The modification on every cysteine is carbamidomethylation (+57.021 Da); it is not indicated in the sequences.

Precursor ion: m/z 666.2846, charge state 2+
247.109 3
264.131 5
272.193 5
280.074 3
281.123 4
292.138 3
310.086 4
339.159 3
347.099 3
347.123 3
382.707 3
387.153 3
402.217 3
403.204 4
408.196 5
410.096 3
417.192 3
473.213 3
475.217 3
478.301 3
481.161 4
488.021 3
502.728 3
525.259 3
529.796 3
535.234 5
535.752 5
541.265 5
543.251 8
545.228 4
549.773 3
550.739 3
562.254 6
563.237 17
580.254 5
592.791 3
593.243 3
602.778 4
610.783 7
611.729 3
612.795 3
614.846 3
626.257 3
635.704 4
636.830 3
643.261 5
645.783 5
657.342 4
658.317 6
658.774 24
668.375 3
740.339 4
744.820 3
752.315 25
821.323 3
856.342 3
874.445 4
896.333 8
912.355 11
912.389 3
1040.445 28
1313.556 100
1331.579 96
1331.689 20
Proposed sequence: QYKCPSCCTK - confident, 99%
Modified residues: only the fixed ones | Chemical formula: C53H86N16O18S3 | Theoretical neutral mass: 1330.5468 Da | Mass error: +5.9 ppm | Explained intensity: 40% | Cleavages seen: 5 of 9 | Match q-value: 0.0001 | From protein: PHD finger protein ALFIN-LIKE 1 (AL1, Q9FFF5) | Taxon: Arabidopsis thaliana | Precursor neutral mass: 1330.555 Da | Order taken from the database: Q1-Y2, S6-C7, C8-K10
Annotated peaks:
- 1331.58: p
- 1040.45: y8
- 752.32: y6
- 563.24: b4-NH3
- 912.36: y7
- 562.25: b4-H2O
- 264.13: a2
- 408.20: y3
- 580.25: b4
- 403.20: b3-NH3
- 593.24: y9-H2O++
- 339.16: b5++
- 402.22: b3-H2O

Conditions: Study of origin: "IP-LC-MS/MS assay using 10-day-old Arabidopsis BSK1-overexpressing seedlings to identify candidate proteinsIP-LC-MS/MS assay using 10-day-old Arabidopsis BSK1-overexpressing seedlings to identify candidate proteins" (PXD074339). Sample source (organism): Arabidopsis thaliana. The sample: material: seedlings; time: 10 days; extract: anti-GFP immunoprecipitation. Enzyme used for proteolysis: trypsin. Fragmentation: CID; instrument: timsTOF Pro.